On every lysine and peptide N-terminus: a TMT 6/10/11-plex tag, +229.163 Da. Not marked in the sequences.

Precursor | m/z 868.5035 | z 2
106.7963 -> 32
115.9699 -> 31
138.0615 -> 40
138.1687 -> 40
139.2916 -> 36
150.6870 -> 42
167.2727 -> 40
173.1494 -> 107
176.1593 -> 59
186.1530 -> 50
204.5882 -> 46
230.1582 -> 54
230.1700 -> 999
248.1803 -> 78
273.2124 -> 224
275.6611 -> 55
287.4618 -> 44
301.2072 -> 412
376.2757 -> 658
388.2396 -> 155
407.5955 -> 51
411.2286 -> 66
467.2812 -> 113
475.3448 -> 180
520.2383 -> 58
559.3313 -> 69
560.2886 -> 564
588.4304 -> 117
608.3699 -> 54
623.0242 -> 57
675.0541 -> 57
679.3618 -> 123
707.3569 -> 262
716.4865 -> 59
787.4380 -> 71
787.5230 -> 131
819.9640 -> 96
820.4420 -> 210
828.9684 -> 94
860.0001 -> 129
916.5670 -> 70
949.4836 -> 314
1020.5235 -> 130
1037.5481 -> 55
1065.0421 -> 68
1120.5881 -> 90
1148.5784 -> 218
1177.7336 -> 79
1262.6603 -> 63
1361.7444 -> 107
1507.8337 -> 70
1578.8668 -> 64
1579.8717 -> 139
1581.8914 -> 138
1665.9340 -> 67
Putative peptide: ASGDFLEAQIVK
Confidence: confident, 99%
PTMs: only the fixed ones
Chemical formula: C73[13C]8H132N16[15N]2O23
Mass error: +0.2 ppm
Backbone bonds with an ion: 10 of 11
Marked peaks: {"cleaved tag": 230.1700, "a1": 273.2124, "b1": 301.2072, "y1": 376.2757, "b2": 388.2396, "y2": 475.3448, "b4": 560.2886, "y3": 588.4304, "a5": 679.3618, "b5": 707.3569, "y4": 716.4865, "y5": 787.5230, "b6": 820.4420, "y6": 916.5670, "b7": 949.4836, "b8": 1020.5235, "a9": 1120.5881, "b9": 1148.5784}

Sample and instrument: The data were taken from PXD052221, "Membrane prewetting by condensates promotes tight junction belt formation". Taxon: Canis lupus familiaris. Experimental condition: strain: MDCK-II. Digested with trypsin. Instrument for these spectra: Orbitrap Fusion Lumos.